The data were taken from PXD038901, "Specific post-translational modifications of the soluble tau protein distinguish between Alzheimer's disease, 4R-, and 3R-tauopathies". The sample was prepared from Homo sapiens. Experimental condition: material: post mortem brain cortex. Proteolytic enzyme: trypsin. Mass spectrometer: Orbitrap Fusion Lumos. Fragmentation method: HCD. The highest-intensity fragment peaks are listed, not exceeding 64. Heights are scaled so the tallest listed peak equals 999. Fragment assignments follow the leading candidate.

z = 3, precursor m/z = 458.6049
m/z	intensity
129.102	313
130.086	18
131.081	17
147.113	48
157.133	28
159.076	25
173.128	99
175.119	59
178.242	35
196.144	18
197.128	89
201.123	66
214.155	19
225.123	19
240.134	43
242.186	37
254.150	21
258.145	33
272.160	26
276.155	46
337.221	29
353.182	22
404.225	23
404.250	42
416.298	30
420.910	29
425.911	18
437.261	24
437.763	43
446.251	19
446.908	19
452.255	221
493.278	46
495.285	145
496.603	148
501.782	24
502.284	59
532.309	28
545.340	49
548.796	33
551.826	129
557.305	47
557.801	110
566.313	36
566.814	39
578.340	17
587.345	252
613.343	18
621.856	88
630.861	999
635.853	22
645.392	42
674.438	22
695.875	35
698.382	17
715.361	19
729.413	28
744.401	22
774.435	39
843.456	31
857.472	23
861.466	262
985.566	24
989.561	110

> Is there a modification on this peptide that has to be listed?
Modifications to report: none.

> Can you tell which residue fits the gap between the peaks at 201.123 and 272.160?
With a residue mass of 71.037, alanine (A) matches the gap of 71.037.

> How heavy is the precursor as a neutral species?
1372.793 Da. Working: subtract the proton mass 1.00728 from the m/z, then multiply by 3.

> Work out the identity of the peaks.
129.102	y_1-18
130.086	y_1-17
131.081	internal SA-28
147.113	y_1
159.076	internal SA
173.128	a_2
201.123	b_2
242.186	internal LK
254.150	b_3-18
258.145	y_2-18
272.160	b_3
276.155	y_2
404.250	y_3
420.910	y_11^3
495.285	y_8^2
532.309	y_4
551.826	y_9^2
578.340	y_10-18^2
587.345	y_10^2
621.856	y_11-18^2
630.861	y_11^2
645.392	y_5
729.413	b_7
774.435	y_6
843.456	y_7-18
861.466	y_7
989.561	y_8

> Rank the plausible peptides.
ISALKSEIQKEK
ID confidence: 0.99